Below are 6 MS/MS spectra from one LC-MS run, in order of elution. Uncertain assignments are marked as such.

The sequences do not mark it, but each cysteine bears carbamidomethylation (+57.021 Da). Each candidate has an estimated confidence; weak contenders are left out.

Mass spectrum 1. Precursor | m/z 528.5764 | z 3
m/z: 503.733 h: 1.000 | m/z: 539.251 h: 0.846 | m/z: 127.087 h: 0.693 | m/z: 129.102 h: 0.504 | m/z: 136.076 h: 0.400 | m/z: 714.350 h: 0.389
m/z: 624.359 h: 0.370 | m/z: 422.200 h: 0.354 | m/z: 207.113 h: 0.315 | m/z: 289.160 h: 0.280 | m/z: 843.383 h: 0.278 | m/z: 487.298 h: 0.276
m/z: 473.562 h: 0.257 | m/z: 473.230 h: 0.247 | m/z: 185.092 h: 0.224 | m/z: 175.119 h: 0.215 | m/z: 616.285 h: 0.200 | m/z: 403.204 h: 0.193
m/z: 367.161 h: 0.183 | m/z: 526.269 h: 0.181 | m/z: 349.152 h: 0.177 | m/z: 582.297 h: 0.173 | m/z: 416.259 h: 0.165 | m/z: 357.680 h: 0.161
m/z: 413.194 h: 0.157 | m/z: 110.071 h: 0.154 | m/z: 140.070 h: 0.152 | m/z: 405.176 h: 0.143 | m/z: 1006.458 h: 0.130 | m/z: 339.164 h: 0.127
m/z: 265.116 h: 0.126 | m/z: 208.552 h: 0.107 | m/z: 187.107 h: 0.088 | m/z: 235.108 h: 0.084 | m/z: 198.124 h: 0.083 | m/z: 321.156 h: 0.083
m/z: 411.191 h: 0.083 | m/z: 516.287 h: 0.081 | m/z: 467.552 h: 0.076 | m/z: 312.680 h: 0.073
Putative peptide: WGTAQMAPYAM(ox)ANR
Posterior probability: 0.60
Could also be: WGTAQM(ox)APYAMANR (0.30)
The doubt is over which residue is modified.
Peak identities (first sequence):
m/z: 503.733 h: 1.000 assignment: unassigned | m/z: 539.251 h: 0.846 assignment: unassigned | m/z: 127.087 h: 0.693 assignment: unassigned | m/z: 129.102 h: 0.504 assignment: unassigned | m/z: 136.076 h: 0.400 assignment: imm. Y | m/z: 714.350 h: 0.389 assignment: unassigned
m/z: 624.359 h: 0.370 assignment: unassigned | m/z: 422.200 h: 0.354 assignment: unassigned | m/z: 207.113 h: 0.315 assignment: unassigned | m/z: 289.160 h: 0.280 assignment: y2 | m/z: 843.383 h: 0.278 assignment: b8 | m/z: 487.298 h: 0.276 assignment: unassigned
m/z: 473.562 h: 0.257 assignment: unassigned | m/z: 473.230 h: 0.247 assignment: unassigned | m/z: 185.092 h: 0.224 assignment: unassigned | m/z: 175.119 h: 0.215 assignment: y1 | m/z: 616.285 h: 0.200 assignment: unassigned | m/z: 403.204 h: 0.193 assignment: unassigned
m/z: 367.161 h: 0.183 assignment: unassigned | m/z: 526.269 h: 0.181 assignment: unassigned | m/z: 349.152 h: 0.177 assignment: unassigned | m/z: 582.297 h: 0.173 assignment: unassigned | m/z: 416.259 h: 0.165 assignment: unassigned | m/z: 357.680 h: 0.161 assignment: unassigned
m/z: 413.194 h: 0.157 assignment: unassigned | m/z: 110.071 h: 0.154 assignment: unassigned | m/z: 140.070 h: 0.152 assignment: unassigned | m/z: 405.176 h: 0.143 assignment: unassigned | m/z: 1006.458 h: 0.130 assignment: b9 | m/z: 339.164 h: 0.127 assignment: unassigned
m/z: 265.116 h: 0.126 assignment: unassigned | m/z: 208.552 h: 0.107 assignment: unassigned | m/z: 187.107 h: 0.088 assignment: unassigned | m/z: 235.108 h: 0.084 assignment: unassigned | m/z: 198.124 h: 0.083 assignment: unassigned | m/z: 321.156 h: 0.083 assignment: unassigned
m/z: 411.191 h: 0.083 assignment: y7-17(2+) | m/z: 516.287 h: 0.081 assignment: unassigned | m/z: 467.552 h: 0.076 assignment: unassigned | m/z: 312.680 h: 0.073 assignment: unassigned

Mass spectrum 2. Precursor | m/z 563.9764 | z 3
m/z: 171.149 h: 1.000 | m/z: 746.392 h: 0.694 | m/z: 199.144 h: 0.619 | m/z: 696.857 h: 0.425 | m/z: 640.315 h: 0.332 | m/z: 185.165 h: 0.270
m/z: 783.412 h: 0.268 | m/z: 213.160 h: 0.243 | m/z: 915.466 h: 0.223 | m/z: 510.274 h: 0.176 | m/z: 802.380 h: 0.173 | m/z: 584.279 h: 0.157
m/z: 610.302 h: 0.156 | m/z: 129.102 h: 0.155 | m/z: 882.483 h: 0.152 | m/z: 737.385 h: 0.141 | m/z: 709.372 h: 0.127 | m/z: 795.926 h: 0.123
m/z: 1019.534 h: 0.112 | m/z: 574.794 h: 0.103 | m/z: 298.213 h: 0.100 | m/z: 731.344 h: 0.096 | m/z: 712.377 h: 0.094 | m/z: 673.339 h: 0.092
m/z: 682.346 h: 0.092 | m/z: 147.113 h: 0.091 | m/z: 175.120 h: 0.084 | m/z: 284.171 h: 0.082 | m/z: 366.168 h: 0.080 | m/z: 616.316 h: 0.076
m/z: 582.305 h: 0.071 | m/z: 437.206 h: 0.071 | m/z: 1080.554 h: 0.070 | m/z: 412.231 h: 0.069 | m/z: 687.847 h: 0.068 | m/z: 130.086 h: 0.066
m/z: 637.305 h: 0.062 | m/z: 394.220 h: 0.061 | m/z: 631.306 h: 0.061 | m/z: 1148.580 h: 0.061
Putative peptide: VVVLMEHVAKGDQHK
Posterior probability: 0.99
Monoisotopic mass: 1688.9032 Da
Precursor mass error: +2.5 ppm
Explained intensity: 80%
Bond coverage: 13 of 14
Peak identities:
m/z: 171.149 h: 1.000 assignment: a2 | m/z: 746.392 h: 0.694 assignment: y13(2+) | m/z: 199.144 h: 0.619 assignment: b2 | m/z: 696.857 h: 0.425 assignment: y12(2+) | m/z: 640.315 h: 0.332 assignment: y11(2+) | m/z: 185.165 h: 0.270 assignment: int(VL-28)
m/z: 783.412 h: 0.268 assignment: y7 | m/z: 213.160 h: 0.243 assignment: int(VL) | m/z: 915.466 h: 0.223 assignment: unassigned | m/z: 510.274 h: 0.176 assignment: y9(2+) | m/z: 802.380 h: 0.173 assignment: unassigned | m/z: 584.279 h: 0.157 assignment: y5
m/z: 610.302 h: 0.156 assignment: unassigned | m/z: 129.102 h: 0.155 assignment: y1-18 | m/z: 882.483 h: 0.152 assignment: y8 | m/z: 737.385 h: 0.141 assignment: y13-18(2+) | m/z: 709.372 h: 0.127 assignment: unassigned | m/z: 795.926 h: 0.123 assignment: y14(2+)
m/z: 1019.534 h: 0.112 assignment: y9 | m/z: 574.794 h: 0.103 assignment: y10(2+) | m/z: 298.213 h: 0.100 assignment: b3 | m/z: 731.344 h: 0.096 assignment: unassigned | m/z: 712.377 h: 0.094 assignment: y6 | m/z: 673.339 h: 0.092 assignment: unassigned
m/z: 682.346 h: 0.092 assignment: unassigned | m/z: 147.113 h: 0.091 assignment: y1 | m/z: 175.120 h: 0.084 assignment: unassigned | m/z: 284.171 h: 0.082 assignment: y2 | m/z: 366.168 h: 0.080 assignment: unassigned | m/z: 616.316 h: 0.076 assignment: unassigned
m/z: 582.305 h: 0.071 assignment: unassigned | m/z: 437.206 h: 0.071 assignment: unassigned | m/z: 1080.554 h: 0.070 assignment: unassigned | m/z: 412.231 h: 0.069 assignment: y3 | m/z: 687.847 h: 0.068 assignment: y12-18(2+) | m/z: 130.086 h: 0.066 assignment: y1-17
m/z: 637.305 h: 0.062 assignment: unassigned | m/z: 394.220 h: 0.061 assignment: y3-18 | m/z: 631.306 h: 0.061 assignment: y11-18(2+) | m/z: 1148.580 h: 0.061 assignment: y10

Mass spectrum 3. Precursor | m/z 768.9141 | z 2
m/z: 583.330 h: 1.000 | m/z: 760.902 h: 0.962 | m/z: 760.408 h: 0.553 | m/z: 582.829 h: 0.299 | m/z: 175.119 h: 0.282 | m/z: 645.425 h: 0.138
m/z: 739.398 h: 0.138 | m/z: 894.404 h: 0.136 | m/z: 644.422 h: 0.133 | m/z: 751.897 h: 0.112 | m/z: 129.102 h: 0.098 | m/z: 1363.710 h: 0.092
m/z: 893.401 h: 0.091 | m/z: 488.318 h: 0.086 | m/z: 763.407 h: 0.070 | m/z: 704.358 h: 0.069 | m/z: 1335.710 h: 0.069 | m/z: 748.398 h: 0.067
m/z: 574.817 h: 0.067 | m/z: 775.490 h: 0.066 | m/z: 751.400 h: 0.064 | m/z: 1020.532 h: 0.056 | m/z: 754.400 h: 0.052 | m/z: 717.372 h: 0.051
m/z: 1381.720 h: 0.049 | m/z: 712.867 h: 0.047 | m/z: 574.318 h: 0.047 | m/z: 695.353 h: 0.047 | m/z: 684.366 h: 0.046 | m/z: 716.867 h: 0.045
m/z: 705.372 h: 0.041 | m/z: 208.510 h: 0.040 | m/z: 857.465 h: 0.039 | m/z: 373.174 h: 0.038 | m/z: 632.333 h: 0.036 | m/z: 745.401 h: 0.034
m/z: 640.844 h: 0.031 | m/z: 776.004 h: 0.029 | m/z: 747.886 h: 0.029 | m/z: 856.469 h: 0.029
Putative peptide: IGSDKYNDRLSLR
Posterior probability: 0.90
Monoisotopic mass: 1535.8056 Da
Precursor mass error: +5.2 ppm
Explained intensity: 20%
Bond coverage: 4 of 12
Peak identities:
m/z: 583.330 h: 1.000 assignment: unassigned | m/z: 760.902 h: 0.962 assignment: unassigned | m/z: 760.408 h: 0.553 assignment: unassigned | m/z: 582.829 h: 0.299 assignment: y9(2+) | m/z: 175.119 h: 0.282 assignment: y1 | m/z: 645.425 h: 0.138 assignment: unassigned
m/z: 739.398 h: 0.138 assignment: unassigned | m/z: 894.404 h: 0.136 assignment: unassigned | m/z: 644.422 h: 0.133 assignment: y5 | m/z: 751.897 h: 0.112 assignment: unassigned | m/z: 129.102 h: 0.098 assignment: unassigned | m/z: 1363.710 h: 0.092 assignment: unassigned
m/z: 893.401 h: 0.091 assignment: b8 | m/z: 488.318 h: 0.086 assignment: y4 | m/z: 763.407 h: 0.070 assignment: unassigned | m/z: 704.358 h: 0.069 assignment: unassigned | m/z: 1335.710 h: 0.069 assignment: unassigned | m/z: 748.398 h: 0.067 assignment: unassigned
m/z: 574.817 h: 0.067 assignment: y9-17(2+) 13C | m/z: 775.490 h: 0.066 assignment: unassigned | m/z: 751.400 h: 0.064 assignment: unassigned | m/z: 1020.532 h: 0.056 assignment: unassigned | m/z: 754.400 h: 0.052 assignment: unassigned | m/z: 717.372 h: 0.051 assignment: unassigned
m/z: 1381.720 h: 0.049 assignment: unassigned | m/z: 712.867 h: 0.047 assignment: unassigned | m/z: 574.318 h: 0.047 assignment: y9-17(2+) | m/z: 695.353 h: 0.047 assignment: unassigned | m/z: 684.366 h: 0.046 assignment: unassigned | m/z: 716.867 h: 0.045 assignment: unassigned
m/z: 705.372 h: 0.041 assignment: unassigned | m/z: 208.510 h: 0.040 assignment: unassigned | m/z: 857.465 h: 0.039 assignment: unassigned | m/z: 373.174 h: 0.038 assignment: b4 | m/z: 632.333 h: 0.036 assignment: unassigned | m/z: 745.401 h: 0.034 assignment: unassigned
m/z: 640.844 h: 0.031 assignment: unassigned | m/z: 776.004 h: 0.029 assignment: unassigned | m/z: 747.886 h: 0.029 assignment: unassigned | m/z: 856.469 h: 0.029 assignment: y7-17

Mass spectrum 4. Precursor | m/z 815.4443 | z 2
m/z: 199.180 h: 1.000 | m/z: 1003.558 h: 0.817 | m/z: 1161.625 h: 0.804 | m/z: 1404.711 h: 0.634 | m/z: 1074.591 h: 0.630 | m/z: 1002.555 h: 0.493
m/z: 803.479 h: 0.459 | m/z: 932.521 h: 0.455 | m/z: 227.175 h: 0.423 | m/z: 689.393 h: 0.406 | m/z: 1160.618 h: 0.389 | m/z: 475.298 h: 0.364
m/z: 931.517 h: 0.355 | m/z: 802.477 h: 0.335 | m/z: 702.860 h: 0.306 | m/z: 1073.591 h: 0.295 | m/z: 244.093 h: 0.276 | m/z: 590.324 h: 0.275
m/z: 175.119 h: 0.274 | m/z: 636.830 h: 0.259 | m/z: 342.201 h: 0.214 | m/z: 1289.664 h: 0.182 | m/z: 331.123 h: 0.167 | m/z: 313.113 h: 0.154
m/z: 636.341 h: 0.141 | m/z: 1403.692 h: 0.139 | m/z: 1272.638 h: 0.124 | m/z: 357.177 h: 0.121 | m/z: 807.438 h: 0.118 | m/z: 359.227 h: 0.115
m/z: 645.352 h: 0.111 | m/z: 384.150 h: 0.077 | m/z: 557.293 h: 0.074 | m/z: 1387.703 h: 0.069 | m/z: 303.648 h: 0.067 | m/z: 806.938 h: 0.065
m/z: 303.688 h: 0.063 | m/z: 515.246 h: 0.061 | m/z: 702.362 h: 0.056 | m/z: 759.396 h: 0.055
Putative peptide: LIDQSAAEIVDTAKR
Posterior probability: 0.99
Monoisotopic mass: 1628.8733 Da
Precursor mass error: +0.4 ppm
Explained intensity: 50%
Bond coverage: 11 of 14
Peak identities:
m/z: 199.180 h: 1.000 assignment: a2 | m/z: 1003.558 h: 0.817 assignment: unassigned | m/z: 1161.625 h: 0.804 assignment: unassigned | m/z: 1404.711 h: 0.634 assignment: unassigned | m/z: 1074.591 h: 0.630 assignment: unassigned | m/z: 1002.555 h: 0.493 assignment: y9
m/z: 803.479 h: 0.459 assignment: unassigned | m/z: 932.521 h: 0.455 assignment: unassigned | m/z: 227.175 h: 0.423 assignment: b2 | m/z: 689.393 h: 0.406 assignment: y6 | m/z: 1160.618 h: 0.389 assignment: y11 | m/z: 475.298 h: 0.364 assignment: y4
m/z: 931.517 h: 0.355 assignment: y8 | m/z: 802.477 h: 0.335 assignment: y7 | m/z: 702.860 h: 0.306 assignment: unassigned | m/z: 1073.591 h: 0.295 assignment: y10 | m/z: 244.093 h: 0.276 assignment: int(DQ) | m/z: 590.324 h: 0.275 assignment: y5
m/z: 175.119 h: 0.274 assignment: y1 | m/z: 636.830 h: 0.259 assignment: unassigned | m/z: 342.201 h: 0.214 assignment: b3 | m/z: 1289.664 h: 0.182 assignment: unassigned | m/z: 331.123 h: 0.167 assignment: int(DQS) | m/z: 313.113 h: 0.154 assignment: int(DQS-18)
m/z: 636.341 h: 0.141 assignment: unassigned | m/z: 1403.692 h: 0.139 assignment: unassigned | m/z: 1272.638 h: 0.124 assignment: unassigned | m/z: 357.177 h: 0.121 assignment: int(IDQ) | m/z: 807.438 h: 0.118 assignment: unassigned | m/z: 359.227 h: 0.115 assignment: unassigned
m/z: 645.352 h: 0.111 assignment: unassigned | m/z: 384.150 h: 0.077 assignment: unassigned | m/z: 557.293 h: 0.074 assignment: b5 | m/z: 1387.703 h: 0.069 assignment: unassigned | m/z: 303.648 h: 0.067 assignment: unassigned | m/z: 806.938 h: 0.065 assignment: unassigned
m/z: 303.688 h: 0.063 assignment: unassigned | m/z: 515.246 h: 0.061 assignment: unassigned | m/z: 702.362 h: 0.056 assignment: y13(2+) | m/z: 759.396 h: 0.055 assignment: unassigned

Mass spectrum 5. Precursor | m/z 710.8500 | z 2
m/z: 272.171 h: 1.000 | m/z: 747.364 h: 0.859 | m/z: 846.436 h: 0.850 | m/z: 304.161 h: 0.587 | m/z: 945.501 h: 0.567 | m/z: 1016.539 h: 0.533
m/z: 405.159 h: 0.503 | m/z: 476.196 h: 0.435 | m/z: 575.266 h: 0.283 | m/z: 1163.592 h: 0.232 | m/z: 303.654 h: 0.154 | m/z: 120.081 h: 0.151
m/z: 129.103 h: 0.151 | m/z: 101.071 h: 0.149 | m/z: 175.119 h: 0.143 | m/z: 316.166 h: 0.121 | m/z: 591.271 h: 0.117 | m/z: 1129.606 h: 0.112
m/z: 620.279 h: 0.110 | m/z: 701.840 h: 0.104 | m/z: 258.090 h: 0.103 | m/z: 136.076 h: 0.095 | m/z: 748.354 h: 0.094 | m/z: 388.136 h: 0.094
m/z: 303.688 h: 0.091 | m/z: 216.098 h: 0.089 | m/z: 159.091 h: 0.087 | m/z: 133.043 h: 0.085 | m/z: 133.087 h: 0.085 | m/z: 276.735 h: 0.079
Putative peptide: CPFAVVGVATDER
Posterior probability: 0.99
Monoisotopic mass: 1419.6816 Da
Precursor mass error: +2.7 ppm
Explained intensity: 70%
Bond coverage: 8 of 12
Peak identities:
m/z: 272.171 h: 1.000 assignment: unassigned | m/z: 747.364 h: 0.859 assignment: y7 | m/z: 846.436 h: 0.850 assignment: y8 | m/z: 304.161 h: 0.587 assignment: y2 | m/z: 945.501 h: 0.567 assignment: y9 | m/z: 1016.539 h: 0.533 assignment: y10
m/z: 405.159 h: 0.503 assignment: b3 | m/z: 476.196 h: 0.435 assignment: b4 | m/z: 575.266 h: 0.283 assignment: b5 | m/z: 1163.592 h: 0.232 assignment: y11 | m/z: 303.654 h: 0.154 assignment: unassigned | m/z: 120.081 h: 0.151 assignment: imm. F
m/z: 129.103 h: 0.151 assignment: unassigned | m/z: 101.071 h: 0.149 assignment: unassigned | m/z: 175.119 h: 0.143 assignment: y1 | m/z: 316.166 h: 0.121 assignment: int(PFA) | m/z: 591.271 h: 0.117 assignment: y5 | m/z: 1129.606 h: 0.112 assignment: unassigned
m/z: 620.279 h: 0.110 assignment: unassigned | m/z: 701.840 h: 0.104 assignment: p-18(2+) | m/z: 258.090 h: 0.103 assignment: b2 | m/z: 136.076 h: 0.095 assignment: unassigned | m/z: 748.354 h: 0.094 assignment: unassigned | m/z: 388.136 h: 0.094 assignment: unassigned
m/z: 303.688 h: 0.091 assignment: unassigned | m/z: 216.098 h: 0.089 assignment: unassigned | m/z: 159.091 h: 0.087 assignment: unassigned | m/z: 133.043 h: 0.085 assignment: a1 | m/z: 133.087 h: 0.085 assignment: unassigned | m/z: 276.735 h: 0.079 assignment: unassigned

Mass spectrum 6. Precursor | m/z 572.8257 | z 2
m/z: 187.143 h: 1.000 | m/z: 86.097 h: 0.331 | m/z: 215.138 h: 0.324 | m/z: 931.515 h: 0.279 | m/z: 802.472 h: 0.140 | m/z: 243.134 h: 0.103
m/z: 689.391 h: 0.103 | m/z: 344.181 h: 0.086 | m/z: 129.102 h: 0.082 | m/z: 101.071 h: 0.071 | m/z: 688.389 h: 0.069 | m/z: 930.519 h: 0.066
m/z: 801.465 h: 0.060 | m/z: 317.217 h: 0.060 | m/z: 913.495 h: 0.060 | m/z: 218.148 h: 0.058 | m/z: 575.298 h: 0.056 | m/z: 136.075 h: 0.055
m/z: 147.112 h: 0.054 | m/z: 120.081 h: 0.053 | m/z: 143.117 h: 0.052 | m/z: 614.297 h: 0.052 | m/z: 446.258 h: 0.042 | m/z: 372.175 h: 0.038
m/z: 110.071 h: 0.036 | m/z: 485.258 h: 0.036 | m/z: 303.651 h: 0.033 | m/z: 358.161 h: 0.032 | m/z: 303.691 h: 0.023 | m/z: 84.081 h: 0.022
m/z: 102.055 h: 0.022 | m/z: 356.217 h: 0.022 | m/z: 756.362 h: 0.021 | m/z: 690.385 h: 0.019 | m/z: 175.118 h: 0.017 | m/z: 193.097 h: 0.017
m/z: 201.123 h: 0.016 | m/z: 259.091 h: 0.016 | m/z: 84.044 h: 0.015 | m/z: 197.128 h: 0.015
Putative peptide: TLELLEEVAK
Posterior probability: 0.99
Monoisotopic mass: 1143.6387 Da
Precursor mass error: -1.6 ppm
Explained intensity: 73%
Bond coverage: 8 of 9
Peak identities:
m/z: 187.143 h: 1.000 assignment: a2 | m/z: 86.097 h: 0.331 assignment: imm. L/I | m/z: 215.138 h: 0.324 assignment: b2 | m/z: 931.515 h: 0.279 assignment: unassigned | m/z: 802.472 h: 0.140 assignment: unassigned | m/z: 243.134 h: 0.103 assignment: int(LE)
m/z: 689.391 h: 0.103 assignment: unassigned | m/z: 344.181 h: 0.086 assignment: b3 | m/z: 129.102 h: 0.082 assignment: y1-18 | m/z: 101.071 h: 0.071 assignment: unassigned | m/z: 688.389 h: 0.069 assignment: y6 | m/z: 930.519 h: 0.066 assignment: y8
m/z: 801.465 h: 0.060 assignment: y7 | m/z: 317.217 h: 0.060 assignment: y3 | m/z: 913.495 h: 0.060 assignment: y8-17 | m/z: 218.148 h: 0.058 assignment: y2 | m/z: 575.298 h: 0.056 assignment: y5 | m/z: 136.075 h: 0.055 assignment: unassigned
m/z: 147.112 h: 0.054 assignment: y1 | m/z: 120.081 h: 0.053 assignment: unassigned | m/z: 143.117 h: 0.052 assignment: unassigned | m/z: 614.297 h: 0.052 assignment: unassigned | m/z: 446.258 h: 0.042 assignment: y4 | m/z: 372.175 h: 0.038 assignment: int(LEE)
m/z: 110.071 h: 0.036 assignment: unassigned | m/z: 485.258 h: 0.036 assignment: int(ELLE) | m/z: 303.651 h: 0.033 assignment: unassigned | m/z: 358.161 h: 0.032 assignment: int(EEV) | m/z: 303.691 h: 0.023 assignment: unassigned | m/z: 84.081 h: 0.022 assignment: imm. K-17
m/z: 102.055 h: 0.022 assignment: imm. E | m/z: 356.217 h: 0.022 assignment: int(LEL) | m/z: 756.362 h: 0.021 assignment: unassigned | m/z: 690.385 h: 0.019 assignment: unassigned | m/z: 175.118 h: 0.017 assignment: unassigned | m/z: 193.097 h: 0.017 assignment: unassigned
m/z: 201.123 h: 0.016 assignment: y2-17 | m/z: 259.091 h: 0.016 assignment: int(EE) | m/z: 84.044 h: 0.015 assignment: imm. E-18 | m/z: 197.128 h: 0.015 assignment: b2-18

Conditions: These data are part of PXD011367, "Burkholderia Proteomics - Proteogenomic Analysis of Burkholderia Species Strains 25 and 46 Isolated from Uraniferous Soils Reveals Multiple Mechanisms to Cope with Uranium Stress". Taxonomy: Burkholderia sp. H5.7(2011). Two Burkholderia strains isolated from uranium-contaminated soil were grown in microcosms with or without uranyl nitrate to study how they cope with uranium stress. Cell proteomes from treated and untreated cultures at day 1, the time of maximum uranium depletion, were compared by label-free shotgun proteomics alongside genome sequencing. Conditions of this sample: strain: SRS-46; genome: SAMN08567954; material: cells; treatment: untreated (no uranium); dose: 0 µM uranium; time: 1 day; medium: 4 M medium with 0.04% yeast extract. Cleavage enzyme: trypsin. Which instrument? Q Exactive.